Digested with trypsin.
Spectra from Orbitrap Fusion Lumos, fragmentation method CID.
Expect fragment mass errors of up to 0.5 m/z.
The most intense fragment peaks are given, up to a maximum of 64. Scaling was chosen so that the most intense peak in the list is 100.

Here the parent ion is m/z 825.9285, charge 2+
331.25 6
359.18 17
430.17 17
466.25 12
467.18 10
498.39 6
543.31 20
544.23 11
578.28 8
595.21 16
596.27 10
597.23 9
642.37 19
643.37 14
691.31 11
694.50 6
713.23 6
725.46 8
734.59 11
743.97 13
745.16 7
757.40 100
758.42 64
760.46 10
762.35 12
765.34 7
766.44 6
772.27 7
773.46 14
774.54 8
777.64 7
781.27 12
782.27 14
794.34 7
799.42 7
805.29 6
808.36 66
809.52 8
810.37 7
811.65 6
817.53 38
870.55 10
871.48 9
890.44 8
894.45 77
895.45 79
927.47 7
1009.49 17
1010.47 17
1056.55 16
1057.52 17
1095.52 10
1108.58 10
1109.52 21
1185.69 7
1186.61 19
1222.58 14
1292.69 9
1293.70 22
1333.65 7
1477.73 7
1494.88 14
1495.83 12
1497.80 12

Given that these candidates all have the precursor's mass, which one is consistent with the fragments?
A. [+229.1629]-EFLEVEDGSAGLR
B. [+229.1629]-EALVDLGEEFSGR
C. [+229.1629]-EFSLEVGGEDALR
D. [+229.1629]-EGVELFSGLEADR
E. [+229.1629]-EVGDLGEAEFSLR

B
Count the b and y ions that match: 2 for A, 16 for B, 2 for C, 4 for D and 3 for E.

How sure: 99%
Annotation:
ion	m/z
a1	331.25
b1	359.18
b2	430.17
y4	466.25
b3	543.31
y5-NH3	578.28
y5	595.21
b4	642.37
b5	757.40
b5 iso1	758.42
y7	781.27
b6	870.55
y8	894.45
b7	927.47
y9	1009.49
b8	1056.55
y10	1108.58
b9	1185.69
y12	1292.69